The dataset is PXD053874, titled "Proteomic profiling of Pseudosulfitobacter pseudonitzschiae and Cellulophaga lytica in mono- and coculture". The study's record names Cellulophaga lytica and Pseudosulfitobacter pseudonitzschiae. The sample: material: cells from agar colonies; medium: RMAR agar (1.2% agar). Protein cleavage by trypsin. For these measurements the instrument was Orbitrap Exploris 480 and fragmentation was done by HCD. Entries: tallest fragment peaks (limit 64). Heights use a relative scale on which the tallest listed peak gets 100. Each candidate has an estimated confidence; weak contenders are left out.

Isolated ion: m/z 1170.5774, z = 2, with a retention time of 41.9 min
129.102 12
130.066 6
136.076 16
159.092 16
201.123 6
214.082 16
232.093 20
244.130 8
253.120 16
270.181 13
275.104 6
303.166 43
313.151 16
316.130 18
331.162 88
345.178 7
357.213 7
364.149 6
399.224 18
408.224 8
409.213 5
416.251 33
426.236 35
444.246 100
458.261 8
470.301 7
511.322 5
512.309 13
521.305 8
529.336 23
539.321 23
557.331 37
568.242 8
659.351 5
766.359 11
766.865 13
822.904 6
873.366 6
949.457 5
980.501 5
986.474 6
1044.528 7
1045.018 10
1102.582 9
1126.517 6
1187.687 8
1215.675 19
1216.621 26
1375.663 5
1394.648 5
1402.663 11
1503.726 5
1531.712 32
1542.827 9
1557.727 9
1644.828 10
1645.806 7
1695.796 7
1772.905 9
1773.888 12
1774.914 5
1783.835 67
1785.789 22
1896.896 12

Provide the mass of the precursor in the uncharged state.
Neutral mass = 2 × (m/z − 1.00728) = 2339.140 Da.

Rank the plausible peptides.
- SSGVILPEYRLPTETEWEYA: very strong, 99%

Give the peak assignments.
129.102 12 ?
130.066 6 ?
136.076 16 imm. Y
159.092 16 imm. W
201.123 6 ?
214.082 16 b3-H2O
232.093 20 b3
244.130 8 int(SGV)
253.120 16 y2
270.181 13 int(GVI)
275.104 6 ?
303.166 43 a4
313.151 16 b4-H2O
316.130 18 int(EW)
331.162 88 b4
345.178 7 ?
357.213 7 int(SGVI)
364.149 6 y3-H2O
399.224 18 ?
408.224 8 ?
409.213 5 ?
416.251 33 a5
426.236 35 b5-H2O
444.246 100 b5
458.261 8 ?
470.301 7 ?
511.322 5 ?
512.309 13 ?
521.305 8 ?
529.336 23 a6
539.321 23 b6-H2O
557.331 37 b6
568.242 8 y4
659.351 5 int(PEYRL)
766.359 11 ?
766.865 13 ?
822.904 6 ?
873.366 6 ?
949.457 5 ?
980.501 5 ?
986.474 6 ?
1044.528 7 b18^2
1045.018 10 ?
1102.582 9 b10
1126.517 6 ?
1187.687 8 a11
1215.675 19 b11
1216.621 26 ?
1375.663 5 ?
1394.648 5 y11
1402.663 11 ?
1503.726 5 ?
1531.712 32 ?
1542.827 9 b14
1557.727 9 y12
1644.828 10 ?
1645.806 7 ?
1695.796 7 ?
1772.905 9 b16
1773.888 12 ?
1774.914 5 ?
1783.835 67 y14
1785.789 22 ?
1896.896 12 y15

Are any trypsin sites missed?
Yes; the enzyme missed 1, after R10.

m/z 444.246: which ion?
The identity of the m/z 444.246 peak is b5: the first 5 residues (SSGVI), charge 1+.

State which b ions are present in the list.
b3, b4, b5, b6, b10, b11, b14, b16 and b18.

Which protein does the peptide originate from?
Gliding motility-associated lipoprotein GldJ (Celly_2068, F0REB5, Cellulophaga lytica), residues 247 to 266.